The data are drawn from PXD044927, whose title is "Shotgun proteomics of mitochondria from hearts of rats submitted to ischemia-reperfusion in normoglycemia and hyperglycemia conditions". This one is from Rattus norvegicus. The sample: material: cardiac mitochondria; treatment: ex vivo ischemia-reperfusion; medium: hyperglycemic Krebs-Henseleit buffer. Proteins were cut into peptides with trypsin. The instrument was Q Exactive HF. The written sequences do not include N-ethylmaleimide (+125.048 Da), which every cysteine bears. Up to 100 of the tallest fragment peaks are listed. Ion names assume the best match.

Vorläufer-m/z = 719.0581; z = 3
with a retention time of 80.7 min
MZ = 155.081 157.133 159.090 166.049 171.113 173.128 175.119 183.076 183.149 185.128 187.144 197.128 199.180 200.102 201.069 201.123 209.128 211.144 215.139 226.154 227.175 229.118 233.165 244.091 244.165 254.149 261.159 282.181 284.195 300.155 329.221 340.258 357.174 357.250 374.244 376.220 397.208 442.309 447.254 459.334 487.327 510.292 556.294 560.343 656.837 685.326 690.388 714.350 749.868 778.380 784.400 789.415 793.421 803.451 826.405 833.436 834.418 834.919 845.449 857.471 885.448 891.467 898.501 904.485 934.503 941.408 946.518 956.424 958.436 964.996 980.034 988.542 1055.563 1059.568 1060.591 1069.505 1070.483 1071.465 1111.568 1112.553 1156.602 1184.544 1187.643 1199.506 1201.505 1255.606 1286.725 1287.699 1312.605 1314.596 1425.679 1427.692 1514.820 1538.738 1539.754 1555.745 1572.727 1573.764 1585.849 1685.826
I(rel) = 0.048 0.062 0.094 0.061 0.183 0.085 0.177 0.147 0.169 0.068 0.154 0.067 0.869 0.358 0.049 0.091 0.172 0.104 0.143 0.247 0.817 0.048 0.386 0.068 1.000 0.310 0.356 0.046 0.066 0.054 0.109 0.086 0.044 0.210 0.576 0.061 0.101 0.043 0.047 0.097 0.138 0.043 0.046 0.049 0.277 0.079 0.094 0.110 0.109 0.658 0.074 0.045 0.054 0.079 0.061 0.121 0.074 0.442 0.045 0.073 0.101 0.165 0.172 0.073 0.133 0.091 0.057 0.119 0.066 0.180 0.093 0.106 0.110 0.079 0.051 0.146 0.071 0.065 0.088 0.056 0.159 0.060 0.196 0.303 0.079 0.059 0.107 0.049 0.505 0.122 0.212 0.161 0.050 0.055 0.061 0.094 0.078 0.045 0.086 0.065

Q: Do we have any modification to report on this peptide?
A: No modification to report.

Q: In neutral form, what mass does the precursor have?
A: 2154.152 Da, calculated as (m/z − 1.00728) × 3.

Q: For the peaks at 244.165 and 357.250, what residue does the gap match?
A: The gap is 113.085, which matches leucine or isoleucine (L/I), residue mass 113.084.

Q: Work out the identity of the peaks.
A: 244.165 -> y2, 357.250 -> y3, 656.837 -> y11(2+), 1427.692 -> y12, 714.350 -> y12(2+), 749.868 -> y13(2+), 1555.745 -> y14, 778.380 -> y14(2+), 834.919 -> y15(2+), 891.467 -> y16(2+), 964.996 -> y17(2+), 227.175 -> b2, 374.244 -> b3, 487.327 -> b4, 226.154 -> y2-H2O, 1538.738 -> y14-NH3, 826.405 -> y15-NH3(2+), 833.436 -> b15-H2O(2+), 199.180 -> a2, 459.334 -> a4, 171.113 -> int(LG), 183.149 -> int(LP-CO), 187.144 -> int(IT-CO), 197.128 -> int(IT-H2O), 201.123 -> int(DL-CO), 211.144 -> int(LP), 215.139 -> int(IT), 229.118 -> int(DL), 233.165 -> int(LF-CO), 244.091 -> int(QD), 261.159 -> int(LF), 284.195 -> int(LLG), 357.174 -> int(QDL), 1539.754 -> y14-NH3 isotope

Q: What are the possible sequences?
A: LLFLLGADGGCITRQDLPK
ID confidence: 99%

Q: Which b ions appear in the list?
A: b2, b3 and b4.

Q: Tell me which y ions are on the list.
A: y2, y3, y11, y12, y13, y14, y15, y16 and y17.